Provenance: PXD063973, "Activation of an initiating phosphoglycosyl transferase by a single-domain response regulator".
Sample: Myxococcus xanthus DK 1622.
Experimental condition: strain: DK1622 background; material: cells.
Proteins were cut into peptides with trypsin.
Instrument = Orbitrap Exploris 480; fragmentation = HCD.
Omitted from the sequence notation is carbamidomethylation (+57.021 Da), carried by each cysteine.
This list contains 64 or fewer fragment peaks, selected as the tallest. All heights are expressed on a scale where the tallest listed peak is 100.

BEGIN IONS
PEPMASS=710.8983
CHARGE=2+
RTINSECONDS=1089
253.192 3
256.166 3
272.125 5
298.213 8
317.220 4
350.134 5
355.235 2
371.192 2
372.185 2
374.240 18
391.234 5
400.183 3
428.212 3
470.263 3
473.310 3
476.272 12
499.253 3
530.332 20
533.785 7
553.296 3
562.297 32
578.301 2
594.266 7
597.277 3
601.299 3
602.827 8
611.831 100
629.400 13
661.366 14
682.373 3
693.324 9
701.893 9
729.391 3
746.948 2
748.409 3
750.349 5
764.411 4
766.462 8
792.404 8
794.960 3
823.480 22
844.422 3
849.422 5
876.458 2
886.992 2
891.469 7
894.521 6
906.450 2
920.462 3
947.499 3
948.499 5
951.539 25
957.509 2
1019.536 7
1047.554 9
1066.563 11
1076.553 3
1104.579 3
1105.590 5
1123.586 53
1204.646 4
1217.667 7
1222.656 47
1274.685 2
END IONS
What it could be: {"VVVGDGAGHVGVGLGK": "99%"}
Molecular formula: C62H105N19O19; Matched intensity: 82%; Bond coverage: 15 of 15; From protein: Small ribosomal subunit protein uS5 (rpsE, Q1D758); Position in protein: 38-53; Species: Myxococcus xanthus; Neutral mass: 1419.782 Da; Specificity: one end was not made by the enzyme; Stretches of unproven order: none
Assignments:
256.166 int(VVG)
272.125 int(VGD)
298.213 b3+
317.220 y3+
355.235 b4+
371.192 int(VVGD)
374.240 y4+
470.263 b5+
473.310 y5+
476.272 y11++
530.332 y6+
533.785 y12++
553.296 y13-H2O++
562.297 y13++
602.827 y14-H2O++
611.831 y14++
629.400 y7+
661.366 y15++
701.893 p-H2O++
764.411 a9+
766.462 y8+
792.404 b9+
823.480 y9+
891.469 b10+
894.521 y10+
948.499 b11+
951.539 y11+
1047.554 b12+
1066.563 y12+
1104.579 b13+
1123.586 y13+
1204.646 y14-H2O+
1217.667 b14+
1222.656 y14+
1274.685 b15+